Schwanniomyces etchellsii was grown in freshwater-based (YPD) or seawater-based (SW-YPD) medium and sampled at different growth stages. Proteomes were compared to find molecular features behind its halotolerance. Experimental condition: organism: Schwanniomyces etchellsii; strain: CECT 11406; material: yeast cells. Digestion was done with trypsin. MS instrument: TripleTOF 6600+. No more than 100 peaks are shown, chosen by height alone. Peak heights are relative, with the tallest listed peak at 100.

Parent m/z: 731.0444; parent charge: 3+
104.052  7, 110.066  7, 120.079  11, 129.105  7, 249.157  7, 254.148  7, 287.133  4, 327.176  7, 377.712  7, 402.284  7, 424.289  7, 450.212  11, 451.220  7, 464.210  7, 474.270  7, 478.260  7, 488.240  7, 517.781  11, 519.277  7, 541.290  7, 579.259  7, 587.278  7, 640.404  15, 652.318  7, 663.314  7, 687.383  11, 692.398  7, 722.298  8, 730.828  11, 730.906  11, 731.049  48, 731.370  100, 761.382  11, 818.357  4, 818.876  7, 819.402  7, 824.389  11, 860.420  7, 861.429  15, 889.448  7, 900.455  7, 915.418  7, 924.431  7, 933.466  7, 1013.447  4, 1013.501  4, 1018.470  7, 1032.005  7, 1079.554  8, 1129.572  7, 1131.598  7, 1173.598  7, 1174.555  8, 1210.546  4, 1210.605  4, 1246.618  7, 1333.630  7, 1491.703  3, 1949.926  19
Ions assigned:
402.284	y3
761.382	y6
889.448	y7
861.429	y15++
1949.926	y17
1032.005	y18++
640.404	b6
824.389	y14-NH3++
1129.572	b10-NH3
731.049	prec+++
120.079	immonium F
Putative peptide: KILDGIFQAC[+57.0215]GVQDEDVRK
Assignment confidence: highly likely
PTMs: carbamidomethylation on C10
Formula: C94H155N27O31S
Monoisotopic mass: 2190.1103 Da
Precursor error: +0.5 ppm
Bond coverage: 7 of 18
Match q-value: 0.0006
Measured neutral mass: 2190.111 Da
Residues the ladder does not order: L3-D4, G5-I6, F7-V12, D14-D16, V17-K19